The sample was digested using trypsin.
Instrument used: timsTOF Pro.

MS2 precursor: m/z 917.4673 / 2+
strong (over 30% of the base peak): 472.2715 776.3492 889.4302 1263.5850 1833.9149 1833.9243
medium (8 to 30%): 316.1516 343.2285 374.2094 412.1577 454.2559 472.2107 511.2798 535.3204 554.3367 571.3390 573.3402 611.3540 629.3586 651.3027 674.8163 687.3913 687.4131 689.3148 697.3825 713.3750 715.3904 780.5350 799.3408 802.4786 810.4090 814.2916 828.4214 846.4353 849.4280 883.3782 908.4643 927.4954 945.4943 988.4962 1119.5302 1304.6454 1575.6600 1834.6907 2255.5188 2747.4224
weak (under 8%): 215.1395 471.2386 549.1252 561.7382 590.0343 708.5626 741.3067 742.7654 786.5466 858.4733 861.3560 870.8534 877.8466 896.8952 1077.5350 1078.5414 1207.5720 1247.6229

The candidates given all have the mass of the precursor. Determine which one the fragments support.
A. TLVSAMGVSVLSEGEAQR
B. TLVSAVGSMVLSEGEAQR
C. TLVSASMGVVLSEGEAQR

B, which is TLVSAVGSMVLSEGEAQR. Matched b and y ions by option: 10 for A, 14 for B and 10 for C.

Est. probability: 0.99
Matched peaks: 215.1395: b2; 374.2094: y3; 454.2559: b5-18; 472.2715: b5; 571.3390: b6; 689.3148: y6; 697.3825: b8-18; 715.3904: b8; 776.3492: y7; 810.4090: y16(2+); 828.4214: b9-18; 846.4353: b9; 889.4302: y8; 908.4643: parent-18(2+); 927.4954: b10-18; 945.4943: b10; 988.4962: y9; 1119.5302: y10; 1263.5850: y12; 1833.9149: parent